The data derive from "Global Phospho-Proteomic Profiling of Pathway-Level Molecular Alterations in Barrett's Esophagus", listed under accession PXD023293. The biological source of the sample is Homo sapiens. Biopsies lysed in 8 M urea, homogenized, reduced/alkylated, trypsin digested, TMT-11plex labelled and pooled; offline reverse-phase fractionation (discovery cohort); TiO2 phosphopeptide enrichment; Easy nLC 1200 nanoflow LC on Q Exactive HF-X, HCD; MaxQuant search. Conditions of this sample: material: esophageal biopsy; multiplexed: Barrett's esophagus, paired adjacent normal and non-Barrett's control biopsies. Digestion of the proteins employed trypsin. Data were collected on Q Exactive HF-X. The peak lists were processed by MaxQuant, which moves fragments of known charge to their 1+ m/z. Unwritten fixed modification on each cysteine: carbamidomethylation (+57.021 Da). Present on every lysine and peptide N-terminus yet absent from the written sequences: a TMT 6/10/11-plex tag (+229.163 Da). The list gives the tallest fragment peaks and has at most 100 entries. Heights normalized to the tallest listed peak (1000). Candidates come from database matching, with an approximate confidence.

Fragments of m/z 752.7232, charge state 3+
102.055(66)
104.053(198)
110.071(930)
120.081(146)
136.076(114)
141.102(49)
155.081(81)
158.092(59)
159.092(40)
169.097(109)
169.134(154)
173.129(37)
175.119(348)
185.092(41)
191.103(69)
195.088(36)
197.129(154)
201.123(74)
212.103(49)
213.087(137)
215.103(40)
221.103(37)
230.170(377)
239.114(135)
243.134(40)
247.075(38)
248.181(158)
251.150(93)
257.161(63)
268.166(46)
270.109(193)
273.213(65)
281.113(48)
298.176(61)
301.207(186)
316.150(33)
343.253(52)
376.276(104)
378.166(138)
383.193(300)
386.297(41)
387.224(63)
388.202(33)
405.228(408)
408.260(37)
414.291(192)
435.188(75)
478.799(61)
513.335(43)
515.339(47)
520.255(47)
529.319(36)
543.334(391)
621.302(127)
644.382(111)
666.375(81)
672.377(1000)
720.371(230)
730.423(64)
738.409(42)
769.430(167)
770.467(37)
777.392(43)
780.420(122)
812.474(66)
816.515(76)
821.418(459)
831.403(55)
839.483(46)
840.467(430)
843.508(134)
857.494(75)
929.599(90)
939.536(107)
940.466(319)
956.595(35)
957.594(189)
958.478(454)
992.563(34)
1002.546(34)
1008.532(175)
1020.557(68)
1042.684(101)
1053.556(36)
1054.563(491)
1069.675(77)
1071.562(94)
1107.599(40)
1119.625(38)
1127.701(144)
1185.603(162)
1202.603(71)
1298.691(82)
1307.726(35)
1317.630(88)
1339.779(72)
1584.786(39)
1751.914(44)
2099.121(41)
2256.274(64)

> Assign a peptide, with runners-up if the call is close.
1. ALEEPAVDMLHTVTDMVR: secure, 99%

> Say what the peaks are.
102.06 = E immonium, 104.05 = M immonium, 110.07 = H immonium, 141.10 = int(PA-CO), 158.09 = y_1-NH3, 169.10 = int(PA), 173.13 = int(TV-CO), 175.12 = y_1, 201.12 = int(TV), 215.10 = int(VD), 221.10 = int(HT-H2O), 230.17 = tag ion, 239.11 = int(HT), 243.13 = int(LE), 247.08 = int(DM), 251.15 = int(LH), 257.16 = y_2-NH3, 268.17 = int(PAV), 273.21 = a_1, 301.21 = b_1, 316.15 = int(VTD), 383.19 = int(PAVD), 386.30 = a_2, 388.20 = y_3-NH3, 405.23 = y_3, 414.29 = b_2, 515.34 = a_3, 520.26 = y_4, 543.33 = b_3, 621.30 = y_5, 644.38 = a_4, 672.38 = b_4, 720.37 = y_6, 769.43 = b_5, 812.47 = a_6, 821.42 = y_7, 840.47 = b_6, 939.54 = b_7, 940.47 = y_8-H2O, 958.48 = y_8, 1053.56 = y_9-H2O, 1054.56 = b_8, 1071.56 = y_9, 1185.60 = b_9, 1202.60 = y_10, 1298.69 = b_10, 1317.63 = y_11, 1584.79 = y_14

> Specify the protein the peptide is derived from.
Interferon-induced GTP-binding protein Mx1 (MX1, P20591), residues 464 to 481.

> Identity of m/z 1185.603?
At m/z 1185.603: b_9, corresponding to the first 9 residues (ALEEPAVDM), charge 1+.